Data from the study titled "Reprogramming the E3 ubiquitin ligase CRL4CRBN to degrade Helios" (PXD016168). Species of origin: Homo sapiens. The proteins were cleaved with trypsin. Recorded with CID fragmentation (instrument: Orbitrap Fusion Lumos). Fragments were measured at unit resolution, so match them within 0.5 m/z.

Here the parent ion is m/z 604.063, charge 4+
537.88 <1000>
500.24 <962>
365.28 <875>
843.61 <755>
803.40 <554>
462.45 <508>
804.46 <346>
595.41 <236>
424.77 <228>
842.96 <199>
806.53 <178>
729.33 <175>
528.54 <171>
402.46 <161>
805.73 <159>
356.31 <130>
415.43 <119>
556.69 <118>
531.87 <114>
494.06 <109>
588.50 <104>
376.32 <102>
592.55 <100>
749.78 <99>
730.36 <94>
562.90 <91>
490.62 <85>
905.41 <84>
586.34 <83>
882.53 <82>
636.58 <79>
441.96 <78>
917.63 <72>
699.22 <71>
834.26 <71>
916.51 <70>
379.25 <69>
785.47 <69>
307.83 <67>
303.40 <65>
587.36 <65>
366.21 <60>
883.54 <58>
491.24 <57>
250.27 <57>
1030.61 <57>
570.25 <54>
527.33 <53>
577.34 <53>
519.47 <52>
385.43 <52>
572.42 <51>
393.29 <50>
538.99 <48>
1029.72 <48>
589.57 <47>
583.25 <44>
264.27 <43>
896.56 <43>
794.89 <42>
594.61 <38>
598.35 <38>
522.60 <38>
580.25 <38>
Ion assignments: 379.25 is y3 | 803.40 is y7 | 402.46 is y7++ | 916.51 is y8 | 1029.72 is y9 | 842.96 is y15++ | 527.33 is b2 | 264.27 is b2++ | 307.83 is b3++ | 729.33 is b4 | 365.28 is b4++ | 424.77 is b9+++ | 749.78 is b11++ | 500.24 is b11+++ | 805.73 is b12++ | 537.88 is b12+++ | 491.24 is y4-NH3 | 586.34 is a3 | 462.45 is b6++ or b10+++ | 905.41 is b6-H2O or b14++ | 730.36 is b4 isotope | 804.46 is y7 isotope
Ranked matches: {"(+229.16)-C(+57.02)HSDPPNPHLIIPTPEGFR": 0.99}
Molecular formula: C105[13C]4H166N29[15N]O30S | Theoretical neutral mass: 2412.2211 Da | Intensity explained: 60% | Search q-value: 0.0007